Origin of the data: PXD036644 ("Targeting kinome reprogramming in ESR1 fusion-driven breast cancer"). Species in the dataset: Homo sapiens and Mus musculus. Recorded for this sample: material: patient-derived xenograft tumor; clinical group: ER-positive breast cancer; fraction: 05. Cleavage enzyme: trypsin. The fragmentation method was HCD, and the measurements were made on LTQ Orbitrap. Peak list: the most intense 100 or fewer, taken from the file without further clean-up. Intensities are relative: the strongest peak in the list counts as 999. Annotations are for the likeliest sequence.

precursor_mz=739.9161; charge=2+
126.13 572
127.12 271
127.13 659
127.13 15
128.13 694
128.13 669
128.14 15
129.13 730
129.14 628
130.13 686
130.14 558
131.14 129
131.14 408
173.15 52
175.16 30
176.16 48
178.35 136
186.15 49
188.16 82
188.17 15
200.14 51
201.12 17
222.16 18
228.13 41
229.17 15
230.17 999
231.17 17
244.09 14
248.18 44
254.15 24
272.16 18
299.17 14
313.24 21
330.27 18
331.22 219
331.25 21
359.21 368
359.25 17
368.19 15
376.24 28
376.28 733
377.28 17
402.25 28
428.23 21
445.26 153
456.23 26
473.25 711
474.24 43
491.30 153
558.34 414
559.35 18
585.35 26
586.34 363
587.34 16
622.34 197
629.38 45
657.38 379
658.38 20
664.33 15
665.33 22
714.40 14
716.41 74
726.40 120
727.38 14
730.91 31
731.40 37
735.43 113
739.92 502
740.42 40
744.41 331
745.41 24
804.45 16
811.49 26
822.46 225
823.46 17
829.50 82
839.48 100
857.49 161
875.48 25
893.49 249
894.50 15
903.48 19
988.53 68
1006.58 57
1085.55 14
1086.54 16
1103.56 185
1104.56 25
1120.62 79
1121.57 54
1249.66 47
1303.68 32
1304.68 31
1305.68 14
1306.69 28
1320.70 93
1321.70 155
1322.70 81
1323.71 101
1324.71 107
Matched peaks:
mz,ion
126.13,reporter
127.12,reporter
127.13,reporter
127.13,reporter
128.13,reporter
128.13,reporter
128.14,reporter
129.13,reporter
129.14,reporter
130.13,reporter
130.14,reporter
131.14,reporter
131.14,reporter
200.14,internal NI-CO
201.12,internal SL
228.13,internal NI
230.17,tag ion
231.17,tag ion+i
254.15,internal IAS-H2O
272.16,internal IAS
299.17,internal NIA
331.22,a1
359.21,b1
359.25,y1-NH3
376.28,y1
377.28,y1+i
445.26,a2
456.23,b2-NH3
473.25,b2
491.30,y2
558.34,a3
559.35,a3+i
586.34,b3
587.34,b3+i
622.34,y3
629.38,a4
657.38,b4
658.38,b4+i
716.41,a5
726.40,b5-H2O
727.38,b5-NH3
730.91,precursor-H2O^2
731.40,precursor-NH3^2
735.43,y4
739.92,precursor^2
740.42,precursor^2+i
744.41,b5
745.41,b5+i
804.45,y5-H2O
822.46,y5
823.46,y5+i
829.50,a6
839.48,b6-H2O
857.49,b6
875.48,y6-H2O
893.49,y6
894.50,y6+i
988.53,b7
1006.58,y7
1085.55,b8-H2O
1086.54,b8-NH3
1103.56,b8
1104.56,b8+i
1120.62,y8
Best match: [+229.1629]-ENIASLMDK[+229.1629] 0.99
Modified residues: a TMT 6/10/11-plex tag on the N-terminus and a TMT 6/10/11-plex tag on K9
Elemental formula: C58[13C]8H113N13[15N]2O20S
Mass error: -2.7 ppm
Intensity explained: 90%
Backbone bonds with an ion: 8 of 8
Measured neutral mass: 1477.818 Da